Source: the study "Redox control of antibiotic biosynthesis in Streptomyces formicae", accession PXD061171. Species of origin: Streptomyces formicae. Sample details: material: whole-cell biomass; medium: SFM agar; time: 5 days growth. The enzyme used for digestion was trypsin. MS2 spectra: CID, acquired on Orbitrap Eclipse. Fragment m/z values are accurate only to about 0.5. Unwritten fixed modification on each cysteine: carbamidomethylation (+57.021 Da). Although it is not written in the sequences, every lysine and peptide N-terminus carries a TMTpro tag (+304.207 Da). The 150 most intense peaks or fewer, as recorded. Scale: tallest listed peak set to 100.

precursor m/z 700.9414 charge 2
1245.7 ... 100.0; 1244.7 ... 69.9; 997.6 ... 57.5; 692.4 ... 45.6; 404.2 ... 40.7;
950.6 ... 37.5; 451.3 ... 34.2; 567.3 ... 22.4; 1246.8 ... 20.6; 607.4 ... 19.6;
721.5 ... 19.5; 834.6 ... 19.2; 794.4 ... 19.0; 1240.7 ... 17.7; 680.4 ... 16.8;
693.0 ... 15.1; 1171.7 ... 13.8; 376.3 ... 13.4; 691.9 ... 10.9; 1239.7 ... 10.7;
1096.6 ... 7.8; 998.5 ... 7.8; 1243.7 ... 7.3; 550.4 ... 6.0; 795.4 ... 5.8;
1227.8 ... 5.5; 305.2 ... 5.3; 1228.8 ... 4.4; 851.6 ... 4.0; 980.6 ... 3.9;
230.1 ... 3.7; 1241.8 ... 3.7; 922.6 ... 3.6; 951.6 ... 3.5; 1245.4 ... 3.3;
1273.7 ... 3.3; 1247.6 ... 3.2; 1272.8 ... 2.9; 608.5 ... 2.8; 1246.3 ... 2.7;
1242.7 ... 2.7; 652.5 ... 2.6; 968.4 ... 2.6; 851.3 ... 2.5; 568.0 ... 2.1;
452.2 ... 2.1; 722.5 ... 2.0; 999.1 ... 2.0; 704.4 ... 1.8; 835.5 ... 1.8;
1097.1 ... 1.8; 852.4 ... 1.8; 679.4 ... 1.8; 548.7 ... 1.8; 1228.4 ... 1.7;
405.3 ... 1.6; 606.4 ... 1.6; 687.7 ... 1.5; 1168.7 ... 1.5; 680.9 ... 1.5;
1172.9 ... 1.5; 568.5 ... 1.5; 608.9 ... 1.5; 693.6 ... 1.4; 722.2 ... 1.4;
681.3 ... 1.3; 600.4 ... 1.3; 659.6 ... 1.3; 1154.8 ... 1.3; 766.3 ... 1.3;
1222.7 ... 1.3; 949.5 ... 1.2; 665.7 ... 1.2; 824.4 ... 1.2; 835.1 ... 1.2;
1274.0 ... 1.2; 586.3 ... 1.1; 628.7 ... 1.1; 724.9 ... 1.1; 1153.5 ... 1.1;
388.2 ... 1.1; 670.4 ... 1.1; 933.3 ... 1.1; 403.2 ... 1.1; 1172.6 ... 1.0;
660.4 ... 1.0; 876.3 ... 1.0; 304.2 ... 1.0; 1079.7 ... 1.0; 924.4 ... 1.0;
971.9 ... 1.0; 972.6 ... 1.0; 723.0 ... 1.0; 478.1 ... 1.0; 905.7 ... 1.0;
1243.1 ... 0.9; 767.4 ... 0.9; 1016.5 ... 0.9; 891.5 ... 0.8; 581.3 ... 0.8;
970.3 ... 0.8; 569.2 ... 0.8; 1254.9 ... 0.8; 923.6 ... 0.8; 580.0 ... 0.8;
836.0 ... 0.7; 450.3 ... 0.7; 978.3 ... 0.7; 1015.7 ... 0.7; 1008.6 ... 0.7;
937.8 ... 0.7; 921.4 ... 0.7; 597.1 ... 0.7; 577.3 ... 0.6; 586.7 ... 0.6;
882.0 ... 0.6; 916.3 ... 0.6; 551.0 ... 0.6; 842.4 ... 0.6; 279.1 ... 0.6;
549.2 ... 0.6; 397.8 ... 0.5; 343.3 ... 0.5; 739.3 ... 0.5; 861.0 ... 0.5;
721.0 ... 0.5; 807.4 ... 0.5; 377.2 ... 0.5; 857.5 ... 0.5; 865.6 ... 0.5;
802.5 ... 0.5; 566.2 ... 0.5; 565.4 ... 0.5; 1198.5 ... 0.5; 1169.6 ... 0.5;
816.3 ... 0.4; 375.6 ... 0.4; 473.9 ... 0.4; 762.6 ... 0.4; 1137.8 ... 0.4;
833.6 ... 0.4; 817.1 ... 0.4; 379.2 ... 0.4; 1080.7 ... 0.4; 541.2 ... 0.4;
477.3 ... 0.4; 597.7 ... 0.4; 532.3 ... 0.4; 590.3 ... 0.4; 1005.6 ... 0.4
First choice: VYLNGVK
Estimated probability: 99%
Chemical formula: C53[13C]14H111N11[15N]4O16
Calculated monoisotopic mass: 1399.8684 Da
Precursor mass error: -0.1 ppm
Cleavages seen: 6 of 6
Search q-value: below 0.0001
Protein match: Cytochrome (KY5_6932, A0A291QJF7)
Residues: 402-408
Measured neutral mass: 1399.868 Da
Order not shown by the fragments: none
Peak identities: 376.3 a1, 404.2 b1, 405.3 b1 iso1, 451.3 y1, 452.2 y1 iso1, 550.4 y2, 567.3 b2, 607.4 y3, 608.5 y3 iso1, 652.5 a3, 680.4 b3, 692.4 prec-18^2+, 721.5 y4, 794.4 b4, 795.4 b4 iso1, 834.6 y5, 851.6 b5, 950.6 b6, 951.6 b6 iso1, 980.6 y6-17, 997.6 y6, 998.5 y6 iso1